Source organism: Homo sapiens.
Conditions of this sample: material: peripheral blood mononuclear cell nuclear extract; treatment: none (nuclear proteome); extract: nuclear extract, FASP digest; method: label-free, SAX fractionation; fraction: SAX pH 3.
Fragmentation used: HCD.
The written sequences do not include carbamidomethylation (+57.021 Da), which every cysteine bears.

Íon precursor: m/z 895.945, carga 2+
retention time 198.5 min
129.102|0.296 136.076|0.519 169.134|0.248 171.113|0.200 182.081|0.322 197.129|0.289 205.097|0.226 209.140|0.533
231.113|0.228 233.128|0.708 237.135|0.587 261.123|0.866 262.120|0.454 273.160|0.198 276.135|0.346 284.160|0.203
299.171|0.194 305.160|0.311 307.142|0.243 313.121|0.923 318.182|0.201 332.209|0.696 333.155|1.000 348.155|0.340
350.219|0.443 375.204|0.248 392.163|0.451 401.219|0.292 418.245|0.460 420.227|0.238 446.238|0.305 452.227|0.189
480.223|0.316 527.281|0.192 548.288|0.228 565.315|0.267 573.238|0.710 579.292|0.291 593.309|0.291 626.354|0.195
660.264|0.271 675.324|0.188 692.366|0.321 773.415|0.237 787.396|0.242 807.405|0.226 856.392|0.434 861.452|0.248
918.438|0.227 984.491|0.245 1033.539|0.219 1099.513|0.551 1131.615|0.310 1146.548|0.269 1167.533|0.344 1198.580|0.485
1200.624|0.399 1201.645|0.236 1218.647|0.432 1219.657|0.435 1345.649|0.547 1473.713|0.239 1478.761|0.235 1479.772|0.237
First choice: IGFGAFVDKPVSPYMY, very high
Theoretical neutral mass: 1789.8749 Da
Backbone bonds with an ion: 12 of 15
From protein: Integrin beta-3 (ITGB3, P05106)
Residues: 177-192
Organism: Homo sapiens
Neutral mass: 1789.875 Da
Peak identities: 182.081 y1, 313.121 y2, 573.238 y4, 660.264 y5, 856.392 y7, 984.491 y8, 1099.513 y9, 1198.580 y10, 1345.649 y11, 1473.713 y13, 171.113 b2, 318.182 b3, 375.204 b4, 446.238 b5, 593.309 b6, 692.366 b7, 807.405 b8, 1131.615 b11, 1218.647 b12, 1478.761 b14, 1200.624 b12-18, 418.245 a5, 565.315 a6, 262.120 int GFG, 276.135 int FGA, 284.160 int PVS, 333.155 int GFGA, 348.155 int SPY, 392.163 int PYM, 136.076 Imm-Y, 1219.657 b12+i, 1479.772 b14+i